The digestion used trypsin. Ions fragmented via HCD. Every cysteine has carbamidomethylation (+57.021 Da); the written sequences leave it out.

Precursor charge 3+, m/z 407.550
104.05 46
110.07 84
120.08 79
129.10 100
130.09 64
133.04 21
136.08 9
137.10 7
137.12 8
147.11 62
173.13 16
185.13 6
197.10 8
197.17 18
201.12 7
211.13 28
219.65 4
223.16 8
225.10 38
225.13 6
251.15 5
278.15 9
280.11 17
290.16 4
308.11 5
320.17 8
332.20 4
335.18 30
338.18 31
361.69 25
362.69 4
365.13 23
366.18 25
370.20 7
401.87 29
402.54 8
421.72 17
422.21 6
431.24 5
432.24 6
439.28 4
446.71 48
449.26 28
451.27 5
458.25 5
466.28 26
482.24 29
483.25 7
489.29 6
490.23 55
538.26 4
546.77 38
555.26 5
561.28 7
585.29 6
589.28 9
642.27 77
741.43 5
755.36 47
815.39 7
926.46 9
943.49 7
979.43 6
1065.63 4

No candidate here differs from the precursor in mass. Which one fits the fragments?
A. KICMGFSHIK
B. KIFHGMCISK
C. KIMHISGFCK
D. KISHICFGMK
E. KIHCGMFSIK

Choose D, KISHICFGMK. Tally of matched b and y ions: 4 for A, 4 for B, 4 for C, 12 for D and 4 for E.

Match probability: 99%
Peaks accounted for: imm. M = 104.05 | imm. H = 110.07 | imm. F = 120.08 | y_1-H2O = 129.10 | y_1-NH3 = 130.09 | imm. C(cam) = 133.04 | y_1 = 147.11 | internal IS-CO = 173.13 | internal SH-CO = 197.10 | internal IS = 201.12 | internal HI-CO = 223.16 | internal SH = 225.10 | b_4-NH3++ = 225.13 | internal HI = 251.15 | y_2 = 278.15 | internal CF-CO = 280.11 | internal CF = 308.11 | internal ISH-H2O = 320.17 | y_3 = 335.18 | internal ISH = 338.18 | b_6-NH3++ = 361.69 | internal CFG = 365.13 | b_6++ = 370.20 | parent-NH3+++ = 401.87 | y_7++ = 446.71 | b_4-NH3 = 449.26 | b_4 = 466.28 | y_4 = 482.24 | y_8++ = 490.23 | y_9-NH3++ = 538.26 | y_9++ = 546.77 | y_5 = 642.27 | y_6 = 755.36 | b_8-NH3 = 926.46 | b_8 = 943.49